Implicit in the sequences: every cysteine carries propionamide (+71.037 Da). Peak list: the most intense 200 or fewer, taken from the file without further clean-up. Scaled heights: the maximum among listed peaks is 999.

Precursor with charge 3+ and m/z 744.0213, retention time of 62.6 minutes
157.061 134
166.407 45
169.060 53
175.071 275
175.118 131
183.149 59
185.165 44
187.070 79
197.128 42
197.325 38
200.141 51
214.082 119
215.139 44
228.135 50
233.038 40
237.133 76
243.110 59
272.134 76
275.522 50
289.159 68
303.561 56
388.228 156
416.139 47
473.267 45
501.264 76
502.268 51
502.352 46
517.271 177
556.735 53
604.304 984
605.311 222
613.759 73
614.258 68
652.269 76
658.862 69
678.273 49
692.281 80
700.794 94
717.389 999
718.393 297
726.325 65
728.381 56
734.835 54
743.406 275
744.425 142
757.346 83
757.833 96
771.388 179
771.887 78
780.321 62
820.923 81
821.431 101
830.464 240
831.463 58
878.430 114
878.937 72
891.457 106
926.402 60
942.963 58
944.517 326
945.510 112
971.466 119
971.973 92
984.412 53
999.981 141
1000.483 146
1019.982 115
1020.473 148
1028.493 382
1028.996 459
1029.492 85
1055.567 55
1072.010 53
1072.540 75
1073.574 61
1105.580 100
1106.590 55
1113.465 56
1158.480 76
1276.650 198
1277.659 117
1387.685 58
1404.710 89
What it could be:
- SSGGGEDVHQGFQNLLSEVNR [99%]
Molecular formula: C92H144N30O35; Matched intensity: 72%; Backbone bonds with an ion: 18 of 20; Precursor neutral mass: 2229.042 Da; Order taken from the database: G11-F12
Interpreted peaks:
mz,ion
175.12,y1 +R
289.16,y2 +N
388.23,y3 +V
517.27,y4 +E
604.30,y5 +S
717.39,y6 +L
830.46,y7 +L
944.52,y8 +N
1276.65,y11 +GFQ
1404.71,y12 +Q
771.39,y13++ +H
820.92,y14++ +V
878.43,y15++ +D
942.96,y16++ +E
999.98,y18++ +GG
1028.49,y19++ +G
1072.01,y20++ +S
175.07,b2 +SS
1158.48,b12
700.79,b14++ +QN
757.35,b15++ +L
272.13,y2-NH3
1387.69,y12-NH3
1019.98,y19-NH3++
157.06,b2-H2O
214.08,b3-H2O
692.28,b14-NH3++
169.06,int GE-H2O
187.07,int GE
200.14,int NL-CO
228.14,int NL
237.13,int VH
243.11,int QN
605.31,y5 13C
718.39,y6 13C
771.89,y13++ 13C
821.43,y14++ 13C
831.46,y7 13C
878.94,y15++ 13C
1000.48,y18++ 13C
1029.00,y19++ 13C
1029.49,y19++ 13C2
1277.66,y11 13C

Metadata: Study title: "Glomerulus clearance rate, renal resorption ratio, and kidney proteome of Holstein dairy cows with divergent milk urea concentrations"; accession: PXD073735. Taxonomy: Bos taurus. Conditions of this sample: strain: German Holstein; material: kidney cortex and medulla; medium: total mixed ration, 15% crude protein. Peptides were generated by digestion with trypsin. Measured on Q Exactive HF.